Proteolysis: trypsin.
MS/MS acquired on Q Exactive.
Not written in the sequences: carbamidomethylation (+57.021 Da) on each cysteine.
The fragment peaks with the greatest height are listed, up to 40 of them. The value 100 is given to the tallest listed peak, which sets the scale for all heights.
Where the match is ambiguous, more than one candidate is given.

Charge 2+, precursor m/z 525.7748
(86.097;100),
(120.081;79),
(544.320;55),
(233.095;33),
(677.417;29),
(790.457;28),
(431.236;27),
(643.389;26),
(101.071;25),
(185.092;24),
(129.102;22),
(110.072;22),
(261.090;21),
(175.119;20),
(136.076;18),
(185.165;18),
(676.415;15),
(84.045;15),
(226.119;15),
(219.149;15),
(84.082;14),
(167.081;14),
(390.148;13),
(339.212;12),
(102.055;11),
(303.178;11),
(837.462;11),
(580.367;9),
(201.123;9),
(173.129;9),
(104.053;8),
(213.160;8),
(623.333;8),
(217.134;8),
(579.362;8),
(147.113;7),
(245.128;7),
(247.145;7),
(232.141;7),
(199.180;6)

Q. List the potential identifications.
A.
  EMFVIQAGR (0.99)

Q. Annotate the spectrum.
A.
ion	m/z
imm. E-H2O	84.045
imm. L/I	86.097
imm. Q	101.071
a1	102.055
imm. M	104.053
imm. F	120.081
y1	175.119
internal-VI-CO	185.165
internal-VI	213.160
internal-FV-CO	219.149
y2	232.141
a2	233.095
internal-FV	247.145
b2	261.090
y3	303.178
b3-H2O	390.148
y4	431.236
y5	544.320
y6	643.389
y7	790.457

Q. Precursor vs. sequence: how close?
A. The computed m/z is 525.7737; the error is therefore +2.1 ppm.

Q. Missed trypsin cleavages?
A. Missed sites: 0.

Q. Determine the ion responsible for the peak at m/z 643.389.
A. That peak, m/z 643.389, is y6: the last 6 residues (VIQAGR), charge 1+.

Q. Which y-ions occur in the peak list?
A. y1, y2, y3, y4, y5, y6 and y7.